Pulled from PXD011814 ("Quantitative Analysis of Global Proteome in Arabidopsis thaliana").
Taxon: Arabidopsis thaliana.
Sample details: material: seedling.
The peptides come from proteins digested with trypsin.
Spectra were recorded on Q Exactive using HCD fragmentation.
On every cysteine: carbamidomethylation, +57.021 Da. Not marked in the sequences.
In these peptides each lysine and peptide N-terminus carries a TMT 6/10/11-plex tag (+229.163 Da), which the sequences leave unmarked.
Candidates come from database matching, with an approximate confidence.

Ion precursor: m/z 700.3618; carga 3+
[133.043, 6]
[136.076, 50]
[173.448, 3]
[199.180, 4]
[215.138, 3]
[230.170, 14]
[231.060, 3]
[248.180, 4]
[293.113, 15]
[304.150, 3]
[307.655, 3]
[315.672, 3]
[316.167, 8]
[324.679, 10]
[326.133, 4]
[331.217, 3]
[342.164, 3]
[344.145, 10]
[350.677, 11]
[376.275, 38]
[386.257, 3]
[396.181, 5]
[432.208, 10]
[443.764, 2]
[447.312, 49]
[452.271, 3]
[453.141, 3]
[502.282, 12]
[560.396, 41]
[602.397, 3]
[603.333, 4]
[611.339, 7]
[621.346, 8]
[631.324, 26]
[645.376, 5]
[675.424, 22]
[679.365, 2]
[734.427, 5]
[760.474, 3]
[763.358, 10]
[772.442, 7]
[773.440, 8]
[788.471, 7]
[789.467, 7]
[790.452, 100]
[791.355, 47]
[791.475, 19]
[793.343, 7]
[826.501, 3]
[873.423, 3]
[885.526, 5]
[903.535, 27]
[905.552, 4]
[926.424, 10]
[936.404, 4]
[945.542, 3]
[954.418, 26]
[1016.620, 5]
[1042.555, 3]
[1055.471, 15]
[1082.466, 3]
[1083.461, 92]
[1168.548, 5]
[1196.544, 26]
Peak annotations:
- 376.275: y1 +K
- 447.312: y2 +A
- 560.396: y3 +L
- 675.424: y4 +D
- 790.452: y5 +N[+0.9840]
- 903.535: y6 +L
- 452.271: y6++
- 1016.620: y7 +L
- 331.217: b1 +T
- 502.282: b3 +GN
- 631.324: b4 +E
- 791.355: b5 +C
- 954.418: b6 +Y
- 1083.461: b7 +E
- 1196.544: b8 +L
- 772.442: y5-H2O
- 885.526: y6-H2O
- 936.404: b6-H2O
- 603.333: a4
- 763.358: a5
- 926.424: a6
- 1055.471: a7
- 1168.548: a8
- 231.060: N[+0.9840]D internal
- 293.113: YE internal
- 344.145: LN[+0.9840]D internal
- 453.141: ECY internal
- 133.043: C(cam) immonium
- 136.076: Y immonium
- 230.170: intact tag
Peptide: TGNECYELLN[+0.9840]DLAK
Assignment confidence: almost certain
Modified residues: deamidation on N10
Elemental formula: C85[13C]8H149N19[15N]2O31S
Mass error: -1.1 ppm
Share of listed intensity explained: 79%
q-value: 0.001
Precursor neutral mass: 2098.064 Da
Order not shown by the fragments: G2-N3